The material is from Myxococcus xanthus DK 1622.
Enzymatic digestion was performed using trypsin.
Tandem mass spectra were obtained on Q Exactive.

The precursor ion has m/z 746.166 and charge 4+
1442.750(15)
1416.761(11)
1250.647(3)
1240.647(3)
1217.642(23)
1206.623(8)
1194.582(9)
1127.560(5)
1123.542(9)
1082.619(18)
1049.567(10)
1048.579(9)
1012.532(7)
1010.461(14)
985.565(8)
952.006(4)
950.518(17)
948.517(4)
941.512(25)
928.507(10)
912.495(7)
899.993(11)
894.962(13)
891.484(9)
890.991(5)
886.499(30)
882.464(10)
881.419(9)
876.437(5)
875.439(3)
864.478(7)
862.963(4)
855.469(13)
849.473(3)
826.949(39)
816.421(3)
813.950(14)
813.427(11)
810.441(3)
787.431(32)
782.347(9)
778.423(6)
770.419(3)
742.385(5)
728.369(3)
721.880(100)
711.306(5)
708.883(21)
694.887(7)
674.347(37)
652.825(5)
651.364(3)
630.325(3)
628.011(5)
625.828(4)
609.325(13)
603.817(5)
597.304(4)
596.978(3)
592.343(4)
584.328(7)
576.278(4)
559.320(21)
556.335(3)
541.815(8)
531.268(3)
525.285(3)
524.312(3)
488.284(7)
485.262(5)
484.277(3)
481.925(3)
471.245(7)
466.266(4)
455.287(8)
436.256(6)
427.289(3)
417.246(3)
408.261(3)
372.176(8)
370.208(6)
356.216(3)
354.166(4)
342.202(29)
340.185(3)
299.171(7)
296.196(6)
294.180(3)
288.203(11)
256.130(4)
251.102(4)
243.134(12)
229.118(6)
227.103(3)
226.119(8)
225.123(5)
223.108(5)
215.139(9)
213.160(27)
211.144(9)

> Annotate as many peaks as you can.
288.20  y2 +IR
417.25  y3 +E
488.28  y4 +A
559.32  y5 +A
674.35  y6 +D
787.43  y7 +L
886.50  y8 +V
985.57  y9 +V
1082.62  y10 +P
541.82  y10(2+)
592.34  y11(2+) +T
810.44  b8
1206.62  b12
603.82  b12(2+)
1416.76  b14 +PI
708.88  b14(2+)
813.95  b16(2+) +PI
864.48  b17(2+) +T
899.99  b18(2+) +A
950.52  b19(2+) +T
1048.58  b21(2+) +PV
484.28  y9-H2O(2+)
855.47  b17-H2O(2+)
890.99  b18-H2O(2+)
891.48  b18-NH3(2+)
941.51  b19-H2O(2+)
296.20  int(PVV)

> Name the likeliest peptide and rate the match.
GLAVTRPDGTTHPIPITATPVVLDAAEIR
Certainty: 99%

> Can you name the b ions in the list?
b8, b12, b14, b16, b17, b18, b19 and b21.

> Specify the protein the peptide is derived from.
Carboxylate--amine ligase (MXAN_2939, Q1D874), residues 27 to 55.